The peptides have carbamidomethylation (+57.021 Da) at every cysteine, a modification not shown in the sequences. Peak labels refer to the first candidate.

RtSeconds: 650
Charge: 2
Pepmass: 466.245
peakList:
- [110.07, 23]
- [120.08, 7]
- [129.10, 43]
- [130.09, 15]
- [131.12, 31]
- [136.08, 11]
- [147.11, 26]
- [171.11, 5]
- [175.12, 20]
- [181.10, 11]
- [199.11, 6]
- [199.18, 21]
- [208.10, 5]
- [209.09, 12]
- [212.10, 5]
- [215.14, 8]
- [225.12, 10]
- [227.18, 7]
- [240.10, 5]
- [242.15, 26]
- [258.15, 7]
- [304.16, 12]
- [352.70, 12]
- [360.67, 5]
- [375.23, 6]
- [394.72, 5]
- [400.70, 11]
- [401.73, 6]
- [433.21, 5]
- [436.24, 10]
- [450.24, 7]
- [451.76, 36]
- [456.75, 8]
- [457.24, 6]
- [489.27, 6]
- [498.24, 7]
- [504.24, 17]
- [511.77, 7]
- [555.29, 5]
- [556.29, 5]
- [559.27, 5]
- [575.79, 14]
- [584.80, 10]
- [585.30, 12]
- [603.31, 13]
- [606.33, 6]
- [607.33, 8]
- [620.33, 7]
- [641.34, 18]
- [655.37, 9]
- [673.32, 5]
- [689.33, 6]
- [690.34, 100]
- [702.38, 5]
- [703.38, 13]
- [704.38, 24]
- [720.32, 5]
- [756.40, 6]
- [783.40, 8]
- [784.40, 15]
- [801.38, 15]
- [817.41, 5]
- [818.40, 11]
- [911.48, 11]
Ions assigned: 175.12 = y1 +R, 304.16 = y2 +E, 433.21 = y3 +E, 504.24 = y4 +A, 603.31 = y5 +V, 690.34 = y6 +S, 818.40 = y7 +Q, 242.15 = b2 +LQ, 585.30 = y5-H2O, 673.32 = y6-NH3, 801.38 = y7-NH3, 400.70 = y7-H2O 2+, 225.12 = b2-NH3, 457.24 = prec-H2O 2+, 258.15 = int. SVA
Ranked matches:
- LQSVAEER (prob. 99%)
Formula: C38H66N12O15
Intensity explained: 34%
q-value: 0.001
Source protein: Large ribosomal subunit protein eL15 (Rpl15, Q9CZM2)
Location: 98-105
Organism: Mus musculus
Measured neutral mass: 930.475 Da
Specificity: one end was not made by the enzyme
Order taken from the database: none

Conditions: In terms of species, the sample is from Mus musculus. The sample: material: primary myoblasts; genotype: floxed control (Tnf flox); time: 2 days differentiation; extract: cytoplasmic protein fraction. The protein sample was treated with trypsin for digestion. Instrument used: Orbitrap Exploris 480. Fragmentation used: HCD.